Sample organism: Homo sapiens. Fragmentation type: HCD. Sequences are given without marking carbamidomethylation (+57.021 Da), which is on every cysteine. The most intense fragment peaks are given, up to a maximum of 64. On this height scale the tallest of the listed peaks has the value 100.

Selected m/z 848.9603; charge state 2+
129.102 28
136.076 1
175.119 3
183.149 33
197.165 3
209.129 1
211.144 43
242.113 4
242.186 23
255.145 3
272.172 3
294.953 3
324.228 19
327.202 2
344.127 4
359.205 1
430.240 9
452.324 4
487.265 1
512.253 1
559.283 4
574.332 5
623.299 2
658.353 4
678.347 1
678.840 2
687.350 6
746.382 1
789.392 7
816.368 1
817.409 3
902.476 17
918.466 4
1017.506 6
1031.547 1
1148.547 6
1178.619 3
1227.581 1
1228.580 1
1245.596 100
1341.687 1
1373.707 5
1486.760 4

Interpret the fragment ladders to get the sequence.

Precursor record: m/z 848.9603 | charge 2+ | neutral mass 1695.906 Da.

y series, C-terminal end first, starting from the mass of water plus a proton (19.018):
y1 175.119: +156.101 = R
y2 272.172: +97.053 = P
y3 359.205: +87.033 = S
y4 430.240: +71.035 = A
y5 559.283: +129.043 = E
y6 658.353: +99.070 = V
y7 789.392: +131.039 = M
y8 902.476: +113.084 = L/I
y9 1017.506: +115.030 = D
y10 1148.547: +131.041 = M
y11 1245.596: +97.049 = P
Step from the last y ion to MH+: 451.32 = unidentified residues

From the N-terminus, the b series, with one proton (1.007) as its origin:
b2 211.144: +210.137 = a gap consistent with L/I + P
b3 324.228: +113.084 = L/I
b4 452.324: +128.096 = K

Together the steps give <gap 210.137>LKPMDLMVEASPR, with each open stretch written as its mass. L is written for L/I.

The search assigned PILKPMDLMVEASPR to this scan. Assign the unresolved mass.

210.137 = PI (calculated 210.137)
The peptide's calculated mass is 1695.905 Da.

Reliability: high, 99%
Fragment annotation: {"175.119": "y1+", "183.149": "a2+", "211.144": "b2+", "242.186": "internal-LK", "255.145": "y2-NH3+", "272.172": "y2+", "324.228": "b3+", "344.127": "internal-PMD", "359.205": "y3+", "430.240": "y4+", "452.324": "b4+", "559.283": "y5+", "623.299": "y11++", "658.353": "y6+", "678.347": "y12-H2O++", "678.840": "y12-NH3++", "687.350": "y12++", "789.392": "y7+", "902.476": "y8+", "1017.506": "y9+", "1148.547": "y10+", "1227.581": "y11-H2O+", "1228.580": "y11-NH3+", "1245.596": "y11+"}